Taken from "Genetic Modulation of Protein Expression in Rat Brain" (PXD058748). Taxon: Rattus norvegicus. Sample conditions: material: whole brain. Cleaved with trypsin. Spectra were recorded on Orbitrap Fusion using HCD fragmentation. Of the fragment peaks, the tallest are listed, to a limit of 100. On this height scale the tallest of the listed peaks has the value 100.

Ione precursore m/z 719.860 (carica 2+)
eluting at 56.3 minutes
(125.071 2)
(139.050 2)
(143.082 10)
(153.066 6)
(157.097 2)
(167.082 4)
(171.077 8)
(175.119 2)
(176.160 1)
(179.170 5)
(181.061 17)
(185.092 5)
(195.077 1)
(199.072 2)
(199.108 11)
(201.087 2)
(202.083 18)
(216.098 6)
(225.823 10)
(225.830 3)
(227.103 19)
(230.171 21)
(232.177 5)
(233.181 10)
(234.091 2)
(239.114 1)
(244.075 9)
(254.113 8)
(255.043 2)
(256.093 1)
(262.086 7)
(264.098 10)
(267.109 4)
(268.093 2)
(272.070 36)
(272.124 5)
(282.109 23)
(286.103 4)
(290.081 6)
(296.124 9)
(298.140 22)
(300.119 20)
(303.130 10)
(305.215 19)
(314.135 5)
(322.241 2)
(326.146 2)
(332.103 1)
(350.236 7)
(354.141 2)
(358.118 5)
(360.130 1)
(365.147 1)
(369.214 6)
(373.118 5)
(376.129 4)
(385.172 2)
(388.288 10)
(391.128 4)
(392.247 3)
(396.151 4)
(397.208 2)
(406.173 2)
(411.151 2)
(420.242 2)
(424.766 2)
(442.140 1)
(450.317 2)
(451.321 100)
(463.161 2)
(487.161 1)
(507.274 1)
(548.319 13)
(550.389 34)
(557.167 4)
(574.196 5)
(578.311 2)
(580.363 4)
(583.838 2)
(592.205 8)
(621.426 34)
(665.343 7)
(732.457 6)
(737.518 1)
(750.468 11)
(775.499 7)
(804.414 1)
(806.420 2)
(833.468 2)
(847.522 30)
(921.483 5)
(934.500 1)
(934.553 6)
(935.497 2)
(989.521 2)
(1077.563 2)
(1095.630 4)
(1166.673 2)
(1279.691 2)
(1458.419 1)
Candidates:
- (ac)-SC(cam)TNSPEAVK(tmtpro), confident
PTMs: acetylation on the N-terminus, carbamidomethylation on C2 and a TMTpro tag on K10; Formula: C53[13C]7H100N14[15N]2O22S; Explained intensity: 49%; Bond coverage: 8 of 9; Protein match: Protein MON2 homolog (Mon2, D3ZCG3); Location: 2-11; Species: Rattus norvegicus
Fragment ions: y1 451.321; y2 550.389; y3 621.426; y4 750.468; y5 847.522; y6 934.553; b2 290.081; b3 391.128; b5 592.205; y4-H2O 732.457; b2-H2O 272.070; b3-H2O 373.118; b4-H2O 487.161; b5-H2O 574.196; a2 262.086; SPE-H2O internal 296.124; PEA internal 298.140; TNS internal 303.130; SPE internal 314.135; C(cam)TN-H2O internal 358.118; C(cam)TN internal 376.129; SPEA internal 385.172; PEAV internal 397.208; C(cam)TNS internal 463.161; cleaved tag 305.215